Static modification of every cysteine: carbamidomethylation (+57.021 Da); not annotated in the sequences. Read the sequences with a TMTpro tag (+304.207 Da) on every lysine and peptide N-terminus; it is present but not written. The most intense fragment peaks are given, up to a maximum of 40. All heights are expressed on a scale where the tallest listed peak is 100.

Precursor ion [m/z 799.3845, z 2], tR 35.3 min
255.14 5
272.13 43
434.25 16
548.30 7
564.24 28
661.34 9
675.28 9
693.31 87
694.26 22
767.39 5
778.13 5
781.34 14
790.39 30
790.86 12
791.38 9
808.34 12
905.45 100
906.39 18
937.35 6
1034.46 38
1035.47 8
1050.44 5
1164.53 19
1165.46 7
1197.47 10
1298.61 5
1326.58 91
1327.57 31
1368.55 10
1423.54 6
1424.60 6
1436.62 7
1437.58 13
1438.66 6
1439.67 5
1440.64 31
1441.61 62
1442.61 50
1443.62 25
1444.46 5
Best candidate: ENLEDEYEPR
Assignment confidence: very high, 99%
Also possible: none
Modified residues: only the fixed ones
Chemical formula: C62[13C]7H105N15[15N]2O26
Theoretical neutral mass: 1596.7592 Da
Precursor error: -3.0 ppm
Matched intensity: 67%
Backbone bonds with an ion: 9 of 9
Source protein: DNA primase large subunit (PRIM2, P49643)
Organism: Homo sapiens
Observed mass: 1596.754 Da
Annotated peaks:
255.14 5 y2-17
272.13 43 y2
434.25 16 b1
548.30 7 b2
564.24 28 y4
661.34 9 b3
675.28 9 y5-18
693.31 87 y5
694.26 22 y5+i
767.39 5 none
778.13 5 none
781.34 14 none
790.39 30 none
790.86 12 none
791.38 9 none
808.34 12 y6
905.45 100 b5
906.39 18 b5+i
937.35 6 y7
1034.46 38 b6
1035.47 8 b6+i
1050.44 5 y8
1164.53 19 y9
1165.46 7 y9+i
1197.47 10 b7
1298.61 5 a8
1326.58 91 b8
1327.57 31 b8+i
1368.55 10 none
1423.54 6 b9
1424.60 6 b9+i
1436.62 7 none
1437.58 13 none
1438.66 6 none
1439.67 5 none
1440.64 31 none
1441.61 62 none
1442.61 50 none
1443.62 25 none
1444.46 5 none

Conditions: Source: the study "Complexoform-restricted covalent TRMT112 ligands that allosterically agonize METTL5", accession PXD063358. Sample organism: Homo sapiens. Proteolysis: trypsin. MS2 fragmentation method: CID. Fragment masses are of low resolution, good to about 0.5 m/z.